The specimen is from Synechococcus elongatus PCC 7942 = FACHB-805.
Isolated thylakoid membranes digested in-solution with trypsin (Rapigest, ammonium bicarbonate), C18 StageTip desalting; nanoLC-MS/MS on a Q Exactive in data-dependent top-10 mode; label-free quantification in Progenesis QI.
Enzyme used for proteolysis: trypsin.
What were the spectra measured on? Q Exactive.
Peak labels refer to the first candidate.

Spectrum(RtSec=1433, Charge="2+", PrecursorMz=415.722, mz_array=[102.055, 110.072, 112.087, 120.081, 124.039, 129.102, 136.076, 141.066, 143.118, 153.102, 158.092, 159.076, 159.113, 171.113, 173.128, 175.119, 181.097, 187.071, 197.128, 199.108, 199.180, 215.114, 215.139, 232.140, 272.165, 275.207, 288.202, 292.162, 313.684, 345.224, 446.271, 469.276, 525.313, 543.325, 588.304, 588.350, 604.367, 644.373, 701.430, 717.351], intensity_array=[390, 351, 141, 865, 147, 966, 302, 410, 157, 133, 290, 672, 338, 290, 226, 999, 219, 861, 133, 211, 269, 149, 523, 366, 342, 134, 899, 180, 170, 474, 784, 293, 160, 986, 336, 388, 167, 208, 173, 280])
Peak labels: 175.12 y1 +R; 232.14 y2 +G; 345.22 y3 +I; 446.27 y4 +T; 543.33 y5 +P; 272.17 y5++; 644.37 y6 +T; 187.07 b2 +GE; 158.09 y1-NH3; 215.11 y2-NH3; 525.31 y5-H2O; 313.68 y6-H2O++; 159.08 a2; 143.12 int IG-CO; 171.11 int IG; 181.10 int TP-H2O; 197.13 int TI-H2O; 199.11 int TP; 215.14 int TI; 102.06 imm(E); 112.09 imm(R-NH3)
Candidate sequences:
  GETPTIGR | secure, 99%
Modifications: none; Chemical formula: C34H59N11O13; Calculated monoisotopic mass: 829.4294 Da; Backbone bonds with an ion: 6 of 7; Protein: Mg-protoporphyrin IX chelatase (Synpcc7942_0583, Q31QQ4); Protein positions: 94-101